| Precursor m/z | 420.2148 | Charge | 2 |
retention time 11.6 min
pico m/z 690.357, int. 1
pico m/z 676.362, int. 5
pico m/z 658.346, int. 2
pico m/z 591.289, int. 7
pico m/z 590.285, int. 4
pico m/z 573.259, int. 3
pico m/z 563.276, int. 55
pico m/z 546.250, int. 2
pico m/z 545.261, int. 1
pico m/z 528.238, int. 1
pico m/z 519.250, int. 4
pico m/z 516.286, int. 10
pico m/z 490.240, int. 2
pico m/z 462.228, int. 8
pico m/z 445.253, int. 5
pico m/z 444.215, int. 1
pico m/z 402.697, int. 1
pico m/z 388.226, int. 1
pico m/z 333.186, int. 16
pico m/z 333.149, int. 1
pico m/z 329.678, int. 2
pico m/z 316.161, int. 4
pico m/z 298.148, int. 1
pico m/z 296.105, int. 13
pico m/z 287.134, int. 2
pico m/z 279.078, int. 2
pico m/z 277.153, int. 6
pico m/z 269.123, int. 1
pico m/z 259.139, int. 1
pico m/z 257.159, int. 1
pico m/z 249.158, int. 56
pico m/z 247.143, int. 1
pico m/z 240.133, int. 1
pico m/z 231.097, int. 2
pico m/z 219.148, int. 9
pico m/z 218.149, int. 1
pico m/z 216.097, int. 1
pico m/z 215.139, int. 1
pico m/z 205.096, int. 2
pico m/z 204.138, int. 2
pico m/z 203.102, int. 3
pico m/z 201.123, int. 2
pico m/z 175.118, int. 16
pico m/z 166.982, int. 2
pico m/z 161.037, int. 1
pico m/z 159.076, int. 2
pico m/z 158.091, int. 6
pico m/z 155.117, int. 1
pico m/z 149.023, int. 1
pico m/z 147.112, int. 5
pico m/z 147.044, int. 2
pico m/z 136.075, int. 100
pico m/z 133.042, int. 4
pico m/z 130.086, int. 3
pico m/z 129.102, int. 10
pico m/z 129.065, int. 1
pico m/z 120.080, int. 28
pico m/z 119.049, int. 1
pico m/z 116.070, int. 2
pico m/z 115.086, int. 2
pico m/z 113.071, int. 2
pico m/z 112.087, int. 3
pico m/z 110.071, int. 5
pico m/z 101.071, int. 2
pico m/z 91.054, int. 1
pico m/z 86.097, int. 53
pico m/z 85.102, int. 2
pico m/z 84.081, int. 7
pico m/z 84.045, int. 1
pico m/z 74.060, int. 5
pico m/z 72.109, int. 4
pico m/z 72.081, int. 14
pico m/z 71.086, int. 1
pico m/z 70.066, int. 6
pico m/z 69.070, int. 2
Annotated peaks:
74.060  imm(T)
84.045  imm(E-H2O)
86.097  imm(L/I)
112.087  imm(R-NH3)
136.075  imm(Y)
158.091  y1-NH3
159.076  internal GT
175.118  y1
203.102  internal TE-CO
215.139  internal IT
231.097  internal TE
249.158  a2
277.153  b2
316.161  y3-NH3
329.678  y6-H2O++
333.186  y3
444.215  y4-H2O
462.228  y4
545.261  y5-H2O
546.250  b5-H2O
563.276  y5
658.346  y6-H2O
676.362  y6
Top hit: YITEGTR
Conf.: high
Competing matches: nothing close
Elemental formula: C36H58N10O13 | Cleavages seen: 5 of 6 | Protein match: peptidylprolyl isomerase (NITMOv2_4628, A0A0K2GJH1) | Position in protein: 284-290 | Neutral mass: 838.415 Da | Residues whose order the peaks leave open: G5-T6

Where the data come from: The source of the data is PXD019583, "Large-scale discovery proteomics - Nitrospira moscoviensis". Sample origin: Nitrospira moscoviensis. Recorded for this sample: run type: fraction series; strain: M-1; genome: NZ_CP011801.1; material: cells; medium: NOB mineral salts medium with nitrite; setting: membrane bioreactor, steady state; extract: soluble protein fraction, high pH reversed-phase fractionated; fraction: high pH fraction 2. For digestion, trypsin was used. Instrument of acquisition: Q Exactive.